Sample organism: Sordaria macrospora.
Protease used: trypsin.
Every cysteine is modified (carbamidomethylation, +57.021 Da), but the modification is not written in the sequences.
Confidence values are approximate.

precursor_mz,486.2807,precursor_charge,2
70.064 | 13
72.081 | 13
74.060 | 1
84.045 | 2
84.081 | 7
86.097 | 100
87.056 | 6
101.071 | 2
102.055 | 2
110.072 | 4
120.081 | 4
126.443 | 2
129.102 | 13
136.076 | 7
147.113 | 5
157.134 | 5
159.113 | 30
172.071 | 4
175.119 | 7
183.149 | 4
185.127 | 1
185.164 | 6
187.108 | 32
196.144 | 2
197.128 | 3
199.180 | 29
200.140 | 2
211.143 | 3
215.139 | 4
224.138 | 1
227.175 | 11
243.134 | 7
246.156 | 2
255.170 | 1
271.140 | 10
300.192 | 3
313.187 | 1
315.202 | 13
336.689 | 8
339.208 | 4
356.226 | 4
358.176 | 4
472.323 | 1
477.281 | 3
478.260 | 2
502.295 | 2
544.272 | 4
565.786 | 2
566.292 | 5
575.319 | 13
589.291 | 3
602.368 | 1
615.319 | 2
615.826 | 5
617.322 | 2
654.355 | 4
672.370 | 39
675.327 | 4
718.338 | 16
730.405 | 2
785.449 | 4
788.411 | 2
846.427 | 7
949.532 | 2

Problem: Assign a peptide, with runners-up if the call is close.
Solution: SVLPPYPAK
Conf.: 0.99
Alternatives: none found

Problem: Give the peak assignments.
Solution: 86.097 [immonium L/I], 672.370 [y6], 187.108 [b2], 159.113 [a2], 575.319 [y5], 70.064 [immonium P], 129.102 [y1-H2O], 72.081 [immonium V], 315.202 [y3], 336.689 [y6++], 136.076 [immonium Y], 84.081 [immonium K-NH3], 147.113 [y1], 358.176 [int. PPY], 183.149 [int. LP-CO], 785.449 [y7], 477.281 [precursor-H2O++], 211.143 [int. LP], 300.192 [b3], 200.140 [y2-H2O]